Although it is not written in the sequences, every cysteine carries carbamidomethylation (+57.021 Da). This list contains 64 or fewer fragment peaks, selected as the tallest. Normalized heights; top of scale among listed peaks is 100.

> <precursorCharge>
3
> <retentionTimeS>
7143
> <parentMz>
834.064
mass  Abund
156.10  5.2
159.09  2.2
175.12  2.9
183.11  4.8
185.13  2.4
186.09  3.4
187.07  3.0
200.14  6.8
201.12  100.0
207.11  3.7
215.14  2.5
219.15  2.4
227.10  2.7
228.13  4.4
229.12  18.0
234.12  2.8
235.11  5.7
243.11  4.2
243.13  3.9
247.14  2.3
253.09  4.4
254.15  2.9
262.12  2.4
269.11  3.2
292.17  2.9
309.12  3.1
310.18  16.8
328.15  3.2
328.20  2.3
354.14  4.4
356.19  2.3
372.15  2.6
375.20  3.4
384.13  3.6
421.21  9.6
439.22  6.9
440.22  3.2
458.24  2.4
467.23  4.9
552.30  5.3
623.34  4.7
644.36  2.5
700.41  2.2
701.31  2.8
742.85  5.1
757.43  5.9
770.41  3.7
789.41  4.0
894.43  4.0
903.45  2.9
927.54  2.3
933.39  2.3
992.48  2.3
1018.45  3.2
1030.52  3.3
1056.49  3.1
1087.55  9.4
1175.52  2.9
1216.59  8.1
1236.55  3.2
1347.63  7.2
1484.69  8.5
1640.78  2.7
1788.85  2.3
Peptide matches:
1. DIEGANIFGVHMEGPYFAIEYK (0.99)
Mods: none | Monoisotopic mass: 2499.1780 Da | Intensity explained: 70% | Backbone bonds with an ion: 13 of 21 | Source protein: N-acetylglucosamine-6-phosphate deacetylase (nagA, D5RCG4) | Taxon: Fusobacterium nucleatum | Order not fixed by the main ion series: D1-I2, E3-I7, G9-V10, P15-Y16, Y21-K22
Matched peaks: int(AI) (185.13), int(AN) (186.09), int(EG) (187.07), int(NI-28) (200.14), a2 (201.12), int(IE-28) (215.14), int(NI) (228.13), b2 (229.12), int(GAN) (243.11), int(IE) (243.13), int(HM) (269.11), y2-18 (292.17), y2 (310.18), int(GANI) (356.19), int(EGAN) (372.15), int(NIF) (375.20), y3-18 (421.21), y3 (439.22), y7-18^2+ (458.24), y4 (552.30), y5 (623.34), y12^2+ (742.85), y6 (770.41), y15^2+ (894.43), y8 (1030.52), y9 (1087.55), y10 (1216.59), y11 (1347.63), y12 (1484.69), y14 (1640.78)

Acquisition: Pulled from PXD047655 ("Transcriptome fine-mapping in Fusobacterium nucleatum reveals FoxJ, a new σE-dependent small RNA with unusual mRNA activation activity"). Sample source (organism): Fusobacterium nucleatum subsp. nucleatum ATCC 23726. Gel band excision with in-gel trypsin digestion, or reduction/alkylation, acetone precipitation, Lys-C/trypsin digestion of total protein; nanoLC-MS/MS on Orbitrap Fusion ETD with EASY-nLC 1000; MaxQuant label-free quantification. Sample details: strain: ATCC 23726; material: cells; genome: NZ_CP028109.1. The protease here was trypsin. The measurements used Orbitrap Fusion as the mass spectrometer and HCD for fragmentation.